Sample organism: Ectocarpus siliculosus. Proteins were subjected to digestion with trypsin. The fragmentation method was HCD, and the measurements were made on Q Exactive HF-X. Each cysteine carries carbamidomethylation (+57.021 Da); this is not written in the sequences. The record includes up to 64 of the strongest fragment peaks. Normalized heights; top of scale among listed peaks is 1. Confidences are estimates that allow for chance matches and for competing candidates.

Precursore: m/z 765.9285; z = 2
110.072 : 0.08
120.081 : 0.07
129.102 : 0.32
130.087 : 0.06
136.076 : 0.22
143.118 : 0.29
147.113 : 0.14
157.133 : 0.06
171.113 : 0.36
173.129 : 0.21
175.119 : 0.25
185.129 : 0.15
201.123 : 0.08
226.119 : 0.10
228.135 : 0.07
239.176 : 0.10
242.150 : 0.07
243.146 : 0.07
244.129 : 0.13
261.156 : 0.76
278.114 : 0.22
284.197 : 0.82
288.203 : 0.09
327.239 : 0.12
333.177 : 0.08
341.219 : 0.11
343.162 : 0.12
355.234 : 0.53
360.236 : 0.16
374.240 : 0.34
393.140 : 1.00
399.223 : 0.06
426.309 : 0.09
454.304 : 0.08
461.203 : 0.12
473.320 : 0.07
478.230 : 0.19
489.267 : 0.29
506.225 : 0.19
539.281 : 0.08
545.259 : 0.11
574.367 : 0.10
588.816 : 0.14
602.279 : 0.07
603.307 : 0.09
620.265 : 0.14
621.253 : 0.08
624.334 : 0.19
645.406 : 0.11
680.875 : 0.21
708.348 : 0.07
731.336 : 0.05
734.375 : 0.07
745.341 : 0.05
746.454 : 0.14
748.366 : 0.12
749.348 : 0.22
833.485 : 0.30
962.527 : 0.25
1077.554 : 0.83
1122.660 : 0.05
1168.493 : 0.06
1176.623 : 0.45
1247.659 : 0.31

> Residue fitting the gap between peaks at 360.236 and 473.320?
A residue mass of 113.084, that of leucine or isoleucine (L/I), matches the observed gap of 113.084.

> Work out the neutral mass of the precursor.
A neutral mass of 1529.842 Da follows from (m/z − 1.00728) × 2.

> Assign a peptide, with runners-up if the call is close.
- GILAVDESTATIGKR, probability 99%

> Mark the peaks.
143.118 = a(2), 157.133 = LA-CO internal, 171.113 = b(2), 175.119 = y(1), 185.129 = LA internal, 284.197 = b(3), 327.239 = a(4), 355.234 = b(4), 360.236 = y(3), 399.223 = LAVD internal, 426.309 = a(5), 454.304 = b(5), 473.320 = y(4), 539.281 = y(10)++, 574.367 = y(5), 588.816 = y(11)++, 624.334 = y(12)++, 645.406 = y(6), 680.875 = y(13)++, 746.454 = y(7), 833.485 = y(8), 962.527 = y(9), 1077.554 = y(10), 1176.623 = y(11), 1247.659 = y(12)

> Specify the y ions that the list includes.
y1, y3, y4, y5, y6, y7, y8, y9, y10, y11, y12 and y13.

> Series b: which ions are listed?
b2, b3, b4 and b5.